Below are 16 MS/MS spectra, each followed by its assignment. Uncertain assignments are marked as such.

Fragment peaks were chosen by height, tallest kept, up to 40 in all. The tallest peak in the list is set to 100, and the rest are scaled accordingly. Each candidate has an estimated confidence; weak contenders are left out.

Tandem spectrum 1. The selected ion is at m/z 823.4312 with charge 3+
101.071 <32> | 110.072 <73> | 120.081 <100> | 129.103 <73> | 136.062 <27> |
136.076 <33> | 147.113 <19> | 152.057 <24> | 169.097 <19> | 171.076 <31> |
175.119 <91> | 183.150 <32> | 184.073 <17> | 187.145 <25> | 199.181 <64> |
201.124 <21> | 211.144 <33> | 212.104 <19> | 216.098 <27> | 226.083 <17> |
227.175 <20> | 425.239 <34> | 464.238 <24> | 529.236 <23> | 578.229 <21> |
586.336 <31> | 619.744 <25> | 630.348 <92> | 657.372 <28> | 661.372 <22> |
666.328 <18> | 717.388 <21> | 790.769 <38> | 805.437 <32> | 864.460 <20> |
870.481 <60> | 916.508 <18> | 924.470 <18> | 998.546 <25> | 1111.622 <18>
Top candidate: ERRPS[+79.9663]VGAPLVDIQGGVAPAGVSR
Certainty: 0.90
Modifications: phosphorylation on S5
Peak annotations: Imm-Q 101.071, y1 175.119, int PLVD 425.239, y6 586.336, b12-H3PO4++ 630.348, y7 657.372, prec-H3PO4+++ 790.769, y10 870.481, y20-H3PO4++ 916.508, y11 998.546, y12 1111.622

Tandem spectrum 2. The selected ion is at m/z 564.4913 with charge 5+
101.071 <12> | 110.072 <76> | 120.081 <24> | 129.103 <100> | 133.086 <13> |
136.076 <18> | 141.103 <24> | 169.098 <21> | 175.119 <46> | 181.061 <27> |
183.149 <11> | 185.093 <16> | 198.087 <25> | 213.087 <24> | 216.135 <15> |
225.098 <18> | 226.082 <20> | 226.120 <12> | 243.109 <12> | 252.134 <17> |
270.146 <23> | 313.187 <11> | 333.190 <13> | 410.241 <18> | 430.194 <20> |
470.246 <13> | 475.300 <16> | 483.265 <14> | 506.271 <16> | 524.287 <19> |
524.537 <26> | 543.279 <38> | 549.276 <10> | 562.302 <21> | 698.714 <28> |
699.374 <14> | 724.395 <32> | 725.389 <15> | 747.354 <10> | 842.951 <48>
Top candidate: QNPATLPPSKPAS[+79.9663]PPRAEVEGHATKR isolated at M+2
Certainty: 0.55
Peak annotations: a1 101.071, Imm-H 110.072, y1 175.119, b2-H2O 225.098, b2-NH3 226.082, b2 243.109, int PAT-H2O 252.134, int PAT 270.146, int PSK 313.187, int PPSK 410.241, y4 475.300, y13+++ 483.265, y13++ 724.395, y16-H3PO4++ 842.951

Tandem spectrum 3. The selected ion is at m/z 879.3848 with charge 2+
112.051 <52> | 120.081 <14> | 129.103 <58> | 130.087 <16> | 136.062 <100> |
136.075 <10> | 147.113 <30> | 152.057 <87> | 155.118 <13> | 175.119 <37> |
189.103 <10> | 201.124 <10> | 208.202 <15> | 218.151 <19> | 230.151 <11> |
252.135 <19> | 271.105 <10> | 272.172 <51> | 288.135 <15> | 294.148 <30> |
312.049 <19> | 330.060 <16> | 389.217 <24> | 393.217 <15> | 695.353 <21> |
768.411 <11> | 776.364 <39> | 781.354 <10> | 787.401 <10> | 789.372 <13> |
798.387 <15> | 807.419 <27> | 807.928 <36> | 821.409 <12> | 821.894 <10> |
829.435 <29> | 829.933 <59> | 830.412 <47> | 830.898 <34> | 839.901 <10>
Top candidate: S[+79.9663]NSPSRFN[+0.9840]GGQGVGNAK
Certainty: 0.85
Modifications: phosphorylation on S1 and deamidation on N8
Peak annotations: Imm-F 120.081, y1-H2O 129.103, y1-NH3 130.087, y1 147.113, y2-NH3 201.124, y2 218.151, b3-H3PO4 271.105, y4 389.217, y14++ 695.353, y9 787.401

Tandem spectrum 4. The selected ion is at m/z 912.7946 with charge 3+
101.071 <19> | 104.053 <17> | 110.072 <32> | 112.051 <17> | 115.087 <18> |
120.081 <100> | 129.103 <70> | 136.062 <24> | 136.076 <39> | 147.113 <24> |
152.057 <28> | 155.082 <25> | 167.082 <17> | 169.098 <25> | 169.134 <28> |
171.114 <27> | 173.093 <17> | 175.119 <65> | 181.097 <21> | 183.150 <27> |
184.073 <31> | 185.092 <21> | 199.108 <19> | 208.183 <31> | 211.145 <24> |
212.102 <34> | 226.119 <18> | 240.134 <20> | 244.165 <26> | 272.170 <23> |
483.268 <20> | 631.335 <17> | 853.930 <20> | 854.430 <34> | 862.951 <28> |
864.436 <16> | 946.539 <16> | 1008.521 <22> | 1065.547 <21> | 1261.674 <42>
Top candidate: S[+79.9663]RQVPNEAIGAAVTPVGPSNEIGHVR isolated at M+1
Certainty: 0.45
Lower-ranked matches: SRQVPNEAIGAAVT[+79.9663]PVGPSNEIGHVR isolated at M+1 0.10
Positional isomers that this scan does not fully resolve.
Peak annotations (best match): Imm-Q 101.071, Imm-H 110.072, y1 175.119, y12++ 631.335, b17++ 864.436, y9 1008.521, y10 1065.547, y12 1261.674

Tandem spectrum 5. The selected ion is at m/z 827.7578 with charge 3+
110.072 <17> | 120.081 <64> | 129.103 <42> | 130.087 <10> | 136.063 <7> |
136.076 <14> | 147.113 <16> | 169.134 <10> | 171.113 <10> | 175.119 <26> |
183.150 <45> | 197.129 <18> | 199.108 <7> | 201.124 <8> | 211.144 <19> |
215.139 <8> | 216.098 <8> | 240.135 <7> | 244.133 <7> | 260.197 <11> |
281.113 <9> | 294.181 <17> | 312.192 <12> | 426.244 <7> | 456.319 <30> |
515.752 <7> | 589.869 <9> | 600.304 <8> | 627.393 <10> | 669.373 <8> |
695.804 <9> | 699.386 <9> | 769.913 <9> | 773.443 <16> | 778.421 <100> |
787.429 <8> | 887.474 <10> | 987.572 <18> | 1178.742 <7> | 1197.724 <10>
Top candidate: KDS[+79.9663]GKELSDELPITLSTEPVIK isolated at M+2
Certainty: 0.50
Lower-ranked matches: KDSGKELS[+79.9663]DELPITLSTEPVIK isolated at M+2 0.40
Positional isomers that this scan does not fully resolve.
Peak annotations (best match): y1-H2O 129.103, y1-NH3 130.087, y1 147.113, b2 244.133, y2 260.197, y4 456.319, y7 773.443, y9 987.572, y11 1197.724

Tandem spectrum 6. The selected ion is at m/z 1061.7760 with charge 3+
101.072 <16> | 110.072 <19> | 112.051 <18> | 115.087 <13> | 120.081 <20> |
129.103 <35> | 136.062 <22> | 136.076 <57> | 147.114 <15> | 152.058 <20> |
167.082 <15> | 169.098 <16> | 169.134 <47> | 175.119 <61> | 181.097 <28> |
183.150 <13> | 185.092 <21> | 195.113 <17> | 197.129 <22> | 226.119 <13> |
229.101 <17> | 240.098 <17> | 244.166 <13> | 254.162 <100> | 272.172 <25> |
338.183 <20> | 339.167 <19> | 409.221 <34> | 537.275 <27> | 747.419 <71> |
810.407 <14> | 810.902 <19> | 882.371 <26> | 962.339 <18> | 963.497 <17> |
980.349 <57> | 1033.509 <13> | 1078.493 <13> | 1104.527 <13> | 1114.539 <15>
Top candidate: RPS[+79.9663]EDNSNPVYC[+57.0215]PSTTDSNSM[+15.9949]PLQAYR isolated at M+1
Certainty: 0.60
Lower-ranked matches: RPSEDNS[+79.9663]NPVYC[+57.0215]PSTTDSNSM[+15.9949]PLQAYR isolated at M+1 0.20; RPS[+79.9663]EDNSNPVYC[+57.0215]PSTTDSN[+0.9840]SM[+15.9949]PLQAYR 0.05
Peak annotations (best match): Imm-Q 101.072, Imm-Y 136.076, int PS-H2O 167.082, int PV-CO 169.134, y1 175.119, int PS 185.092, int PV 197.129, b2 254.162, y2 338.183, y3 409.221, y4 537.275, y6 747.419, b8-H3PO4 882.371, b8-H2O 962.339, b8 980.349, b10-H3PO4 1078.493

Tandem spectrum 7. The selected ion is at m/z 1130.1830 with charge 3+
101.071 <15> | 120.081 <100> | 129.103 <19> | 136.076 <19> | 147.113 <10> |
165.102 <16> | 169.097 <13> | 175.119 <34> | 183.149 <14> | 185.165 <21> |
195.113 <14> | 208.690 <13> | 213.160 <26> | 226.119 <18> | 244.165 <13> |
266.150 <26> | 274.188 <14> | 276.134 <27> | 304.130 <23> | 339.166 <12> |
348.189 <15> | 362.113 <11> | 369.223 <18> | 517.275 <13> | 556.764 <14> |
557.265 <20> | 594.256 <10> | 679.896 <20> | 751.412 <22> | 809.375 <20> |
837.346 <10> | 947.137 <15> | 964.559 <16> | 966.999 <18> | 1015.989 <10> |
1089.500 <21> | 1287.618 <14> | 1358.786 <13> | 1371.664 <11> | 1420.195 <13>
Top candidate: SSFQPPAPISVPQPQRQSYAS[+79.9663]EDYENEVR isolated at M+2
Certainty: 0.80
Lower-ranked matches: SSFQPPAPISVPQPQRQS[+79.9663]YASEDYENEVR isolated at M+2 0.10
Positional isomers that this scan does not fully resolve.
Peak annotations (best match): Imm-Q 101.071, Imm-F 120.081, Imm-Y 136.076, y1 175.119, int PPA 266.150, y2 274.188, b3-H2O 304.130, y4 517.275, y6 809.375, b18++ 966.999, y18-H3PO4++ 1089.500, y22-H3PO4++ 1287.618, y24-H3PO4++ 1371.664, y25-H3PO4++ 1420.195

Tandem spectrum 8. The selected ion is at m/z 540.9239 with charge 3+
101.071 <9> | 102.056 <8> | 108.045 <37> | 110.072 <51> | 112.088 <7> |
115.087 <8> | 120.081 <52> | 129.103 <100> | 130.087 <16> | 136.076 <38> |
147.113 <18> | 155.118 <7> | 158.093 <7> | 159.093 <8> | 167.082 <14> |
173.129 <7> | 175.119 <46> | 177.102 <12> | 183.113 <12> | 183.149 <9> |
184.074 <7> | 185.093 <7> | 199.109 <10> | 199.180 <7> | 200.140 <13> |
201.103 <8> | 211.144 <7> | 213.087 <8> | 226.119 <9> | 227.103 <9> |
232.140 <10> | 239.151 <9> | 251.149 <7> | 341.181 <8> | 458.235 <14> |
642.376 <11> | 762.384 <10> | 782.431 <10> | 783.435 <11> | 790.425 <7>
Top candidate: DGTRS[+79.9663]PPKDKPEGR isolated at M+1
Certainty: 0.50
Lower-ranked matches: DGT[+79.9663]RSPPKDKPEGR isolated at M+1 0.05
Positional isomers that this scan does not fully resolve.
Peak annotations (best match): Imm-E 102.056, Imm-R-NH3 112.088, y1-NH3 158.093, y1 175.119, y2 232.140, y4 458.235

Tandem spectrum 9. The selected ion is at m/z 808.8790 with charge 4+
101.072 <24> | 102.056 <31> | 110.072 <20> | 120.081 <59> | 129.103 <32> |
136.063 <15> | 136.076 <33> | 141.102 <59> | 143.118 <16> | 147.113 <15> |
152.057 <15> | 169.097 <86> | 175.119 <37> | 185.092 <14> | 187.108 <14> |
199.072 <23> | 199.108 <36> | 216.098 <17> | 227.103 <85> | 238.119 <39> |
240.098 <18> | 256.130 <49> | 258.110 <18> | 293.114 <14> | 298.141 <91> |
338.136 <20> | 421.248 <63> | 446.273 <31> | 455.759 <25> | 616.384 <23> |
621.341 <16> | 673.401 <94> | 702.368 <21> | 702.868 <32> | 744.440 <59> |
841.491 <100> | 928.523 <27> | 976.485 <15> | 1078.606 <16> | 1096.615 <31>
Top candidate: GLELHATGGSAS[+79.9663]QEQYEPEAPASPAGGISALR isolated at M+1
Certainty: 0.25
Lower-ranked matches: GLELHATGGS[+79.9663]ASQEQYEPEAPASPAGGISALR isolated at M+1 0.25; GLELHAT[+79.9663]GGSASQEQYEPEAPASPAGGISALR isolated at M+1 0.20; GLELHATGGSASQEQY[+79.9663]EPEAPASPAGGISALR isolated at M+1 0.10
Positional isomers that this scan does not fully resolve.
Peak annotations (best match): Imm-Q 101.072, Imm-E 102.056, Imm-H 110.072, Imm-Y 136.076, int AP-CO 141.102, a2 143.118, int AP 169.097, y1 175.119, int SP 185.092, int EP-CO 199.108, int TGG 216.098, int EP 227.103, int PAS-H2O 238.119, int QE-H2O 240.098, int PAS 256.130, int QE 258.110, int YE 293.114, int PEA 298.141, y9++ 421.248, y4 446.273, y10-H2O++ 455.759, y6 616.384, b6 621.341, y7 673.401, y8 744.440, y9 841.491, y10 928.523, b11-H2O 976.485, y12-H2O 1078.606, y12 1096.615

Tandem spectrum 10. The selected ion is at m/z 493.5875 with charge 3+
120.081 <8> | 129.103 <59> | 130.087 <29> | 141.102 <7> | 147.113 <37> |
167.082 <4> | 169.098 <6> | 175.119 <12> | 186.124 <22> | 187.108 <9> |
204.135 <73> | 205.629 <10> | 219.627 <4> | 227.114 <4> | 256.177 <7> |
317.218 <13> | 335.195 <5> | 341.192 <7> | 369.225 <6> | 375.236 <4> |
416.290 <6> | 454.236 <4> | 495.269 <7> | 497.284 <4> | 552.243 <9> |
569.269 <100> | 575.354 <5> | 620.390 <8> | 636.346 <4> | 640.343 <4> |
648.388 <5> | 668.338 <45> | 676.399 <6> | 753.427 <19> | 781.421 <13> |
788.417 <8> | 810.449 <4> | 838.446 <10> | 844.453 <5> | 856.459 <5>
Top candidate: SRPPPLPPTS[+79.9663]PPR
Certainty: 0.65
Lower-ranked matches: SRPPPLPPT[+79.9663]SPPR 0.10
Positional isomers that this scan does not fully resolve.
Peak annotations (best match): y1 175.119, b4++ 219.627, b2-NH3 227.114, b3 341.192, y3 369.225, a6 620.390, y6-H3PO4 636.346, b6 648.388

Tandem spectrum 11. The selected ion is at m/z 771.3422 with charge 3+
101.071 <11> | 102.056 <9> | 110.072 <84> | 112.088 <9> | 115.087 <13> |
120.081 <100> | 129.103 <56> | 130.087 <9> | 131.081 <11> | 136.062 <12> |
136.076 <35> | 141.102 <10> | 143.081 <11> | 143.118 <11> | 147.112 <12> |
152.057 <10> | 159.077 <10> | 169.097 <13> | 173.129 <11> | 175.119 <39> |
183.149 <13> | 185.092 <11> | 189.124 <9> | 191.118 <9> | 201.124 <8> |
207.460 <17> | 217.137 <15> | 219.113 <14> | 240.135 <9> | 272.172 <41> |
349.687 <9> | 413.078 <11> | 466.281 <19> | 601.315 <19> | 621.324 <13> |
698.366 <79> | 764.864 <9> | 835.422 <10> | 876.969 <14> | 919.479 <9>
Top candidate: SATT[+79.9663]NDIHSGHQFHPPPMTR isolated at M+1
Certainty: 0.35
Lower-ranked matches: SAT[+79.9663]TNDIHSGHQFHPPPMTR isolated at M+1 0.30; S[+79.9663]ATTNDIHSGHQFHPPPMTR isolated at M+1 0.15; SATTNDIHS[+79.9663]GHQFHPPPMTR isolated at M+1 0.05
Positional isomers that this scan does not fully resolve.
Peak annotations (best match): Imm-Q 101.071, Imm-H 110.072, Imm-R-NH3 112.088, Imm-F 120.081, a2 131.081, b2 159.077, y1 175.119, y6++ 349.687, y5 601.315, y6 698.366, y13++ 764.864, y7 835.422

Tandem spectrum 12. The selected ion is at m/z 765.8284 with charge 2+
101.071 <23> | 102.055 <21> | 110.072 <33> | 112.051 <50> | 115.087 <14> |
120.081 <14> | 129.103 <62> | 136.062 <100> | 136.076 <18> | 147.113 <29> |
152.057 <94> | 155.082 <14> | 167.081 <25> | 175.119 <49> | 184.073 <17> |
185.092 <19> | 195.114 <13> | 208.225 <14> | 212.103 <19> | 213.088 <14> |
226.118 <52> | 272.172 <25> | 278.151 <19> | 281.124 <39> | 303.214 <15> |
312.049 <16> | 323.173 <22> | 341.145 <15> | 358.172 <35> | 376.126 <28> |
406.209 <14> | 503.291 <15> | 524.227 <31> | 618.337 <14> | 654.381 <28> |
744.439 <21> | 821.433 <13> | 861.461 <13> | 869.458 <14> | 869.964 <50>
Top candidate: not identified

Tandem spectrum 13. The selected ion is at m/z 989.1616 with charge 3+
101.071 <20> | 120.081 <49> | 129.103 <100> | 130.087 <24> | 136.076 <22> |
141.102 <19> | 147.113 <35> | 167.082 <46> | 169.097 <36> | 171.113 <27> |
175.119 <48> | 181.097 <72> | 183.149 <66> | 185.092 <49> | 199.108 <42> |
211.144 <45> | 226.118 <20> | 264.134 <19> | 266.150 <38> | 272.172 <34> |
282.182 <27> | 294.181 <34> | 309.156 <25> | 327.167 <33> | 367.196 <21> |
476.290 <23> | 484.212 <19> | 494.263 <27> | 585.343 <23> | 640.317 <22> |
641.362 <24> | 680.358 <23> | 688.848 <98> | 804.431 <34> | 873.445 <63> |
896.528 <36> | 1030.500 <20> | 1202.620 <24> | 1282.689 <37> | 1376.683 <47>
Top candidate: EATEAGVS[+79.9663]PPPALPTLAPIAQPNSAATNAK isolated at M+1
Certainty: 0.50
Lower-ranked matches: EAT[+79.9663]EAGVSPPPALPTLAPIAQPNSAATNAK isolated at M+1 0.05
Positional isomers that this scan does not fully resolve.
Peak annotations (best match): Imm-Q 101.071, y1-H2O 129.103, y1-NH3 130.087, y1 147.113, b5-H2O 484.212, y9 873.445, b13-H3PO4 1202.620, y13 1282.689

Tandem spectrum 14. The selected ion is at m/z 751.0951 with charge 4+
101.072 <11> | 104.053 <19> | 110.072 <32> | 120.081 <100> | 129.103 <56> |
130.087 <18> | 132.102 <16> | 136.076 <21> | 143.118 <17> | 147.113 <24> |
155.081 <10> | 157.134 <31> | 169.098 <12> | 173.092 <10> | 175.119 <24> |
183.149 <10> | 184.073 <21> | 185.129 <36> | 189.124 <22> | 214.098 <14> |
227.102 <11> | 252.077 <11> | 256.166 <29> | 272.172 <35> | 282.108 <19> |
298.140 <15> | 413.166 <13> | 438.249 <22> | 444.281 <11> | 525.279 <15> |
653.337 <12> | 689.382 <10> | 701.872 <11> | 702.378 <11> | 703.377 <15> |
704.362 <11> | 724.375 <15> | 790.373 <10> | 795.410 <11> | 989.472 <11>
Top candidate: LAALATADHQM[+15.9949]KPAEPEADMAAQSPS[+79.9663]PR isolated at M+1
Certainty: 0.75
Lower-ranked matches: LAALATADHQMKPAEPEADM[+15.9949]AAQS[+79.9663]PSPR isolated at M+1 0.10
Positional isomers that this scan does not fully resolve.
Peak annotations (best match): Imm-Q 101.072, Imm-M 104.053, Imm-H 110.072, a2 157.134, y1 175.119, b2 185.129, b3 256.166, y2 272.172, int PAE 298.140, int PEAD 413.166, y4-H3PO4 438.249, y5-H3PO4 525.279, y6-H3PO4 653.337, y7-H3PO4 724.375, y8-H3PO4 795.410

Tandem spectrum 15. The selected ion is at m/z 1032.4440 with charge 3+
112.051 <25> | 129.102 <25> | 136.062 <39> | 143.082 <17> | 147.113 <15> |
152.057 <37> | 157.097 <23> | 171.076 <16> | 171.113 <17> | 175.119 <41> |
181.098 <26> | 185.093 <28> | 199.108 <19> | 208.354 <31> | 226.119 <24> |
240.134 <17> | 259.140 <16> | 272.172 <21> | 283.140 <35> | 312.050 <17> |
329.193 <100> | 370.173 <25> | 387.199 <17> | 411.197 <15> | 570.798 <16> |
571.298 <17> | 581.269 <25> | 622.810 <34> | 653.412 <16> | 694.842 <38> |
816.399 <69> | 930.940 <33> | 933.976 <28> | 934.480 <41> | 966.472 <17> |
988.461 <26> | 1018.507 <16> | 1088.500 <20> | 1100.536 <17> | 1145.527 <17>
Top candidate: ST[+79.9663]PTGS[+79.9663]LNSLDNDGSVGSPEQQNYGRPR isolated at M+2
Certainty: 0.35
Lower-ranked matches: ST[+79.9663]PT[+79.9663]GSLNSLDNDGSVGSPEQQNYGRPR isolated at M+2 0.25; S[+79.9663]TPTGS[+79.9663]LNSLDNDGSVGSPEQQNYGRPR isolated at M+2 0.10; S[+79.9663]TPT[+79.9663]GSLNSLDNDGSVGSPEQQNYGRPR isolated at M+2 0.10
Positional isomers that this scan does not fully resolve.
Peak annotations (best match): b2-H3PO4 171.076, y1 175.119, y2 272.172, y10++ 622.810, y12++ 694.842, y15++ 816.399, y17++ 930.940, y18++ 988.461, y8 1018.507, y20++ 1088.500, y21++ 1145.527

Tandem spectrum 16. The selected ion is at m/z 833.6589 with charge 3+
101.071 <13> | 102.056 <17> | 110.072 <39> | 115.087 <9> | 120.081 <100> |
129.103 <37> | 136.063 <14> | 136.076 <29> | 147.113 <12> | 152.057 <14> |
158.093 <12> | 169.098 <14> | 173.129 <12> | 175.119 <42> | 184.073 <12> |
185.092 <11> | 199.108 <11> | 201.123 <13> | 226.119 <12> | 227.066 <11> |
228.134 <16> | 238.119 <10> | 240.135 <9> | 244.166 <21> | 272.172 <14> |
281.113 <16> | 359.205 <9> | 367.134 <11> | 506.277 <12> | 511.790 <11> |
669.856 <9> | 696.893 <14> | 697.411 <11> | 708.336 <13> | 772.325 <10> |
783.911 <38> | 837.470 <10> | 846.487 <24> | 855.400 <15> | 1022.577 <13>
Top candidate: unassigned

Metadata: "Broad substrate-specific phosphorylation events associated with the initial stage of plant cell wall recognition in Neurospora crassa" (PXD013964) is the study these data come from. Sample from Neurospora crassa. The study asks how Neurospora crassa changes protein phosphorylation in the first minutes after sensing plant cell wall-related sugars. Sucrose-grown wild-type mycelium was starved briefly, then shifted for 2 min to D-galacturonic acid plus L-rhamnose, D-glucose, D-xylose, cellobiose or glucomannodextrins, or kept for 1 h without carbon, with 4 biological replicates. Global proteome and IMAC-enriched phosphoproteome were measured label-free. The proteins underwent trypsin digestion. The instrument used was Q Exactive.